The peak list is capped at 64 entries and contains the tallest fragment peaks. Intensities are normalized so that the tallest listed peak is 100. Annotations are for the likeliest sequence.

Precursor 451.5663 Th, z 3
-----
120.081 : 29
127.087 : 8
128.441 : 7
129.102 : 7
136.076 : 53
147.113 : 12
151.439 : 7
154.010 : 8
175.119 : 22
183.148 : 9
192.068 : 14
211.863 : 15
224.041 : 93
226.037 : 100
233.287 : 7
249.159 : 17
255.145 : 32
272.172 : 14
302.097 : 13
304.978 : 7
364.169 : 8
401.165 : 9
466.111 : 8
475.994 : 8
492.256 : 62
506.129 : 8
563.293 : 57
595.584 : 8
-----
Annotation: 136.08 -> immonium Y, 175.12 -> y1, 249.16 -> a2, 255.15 -> y2-NH3, 272.17 -> y2, 302.10 -> int DDA, 401.17 -> int DDAV, 492.26 -> y4, 563.29 -> y5
Leading candidate: YLDDAVLAGYPR
ID confidence: fairly high
Theoretical neutral mass: 1351.6772 Da
Precursor error: -0.1 ppm
Matched intensity: 43%
Bond coverage: 4 of 11
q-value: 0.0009
Protein match: Putative endonuclease MutS2 (mutSB, P94545)
Observed mass: 1351.677 Da

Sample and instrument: Species of origin: Bacillus subtilis subsp. subtilis str. 168. Digested with trypsin. The mass spectrometer used for acquisition was Q Exactive.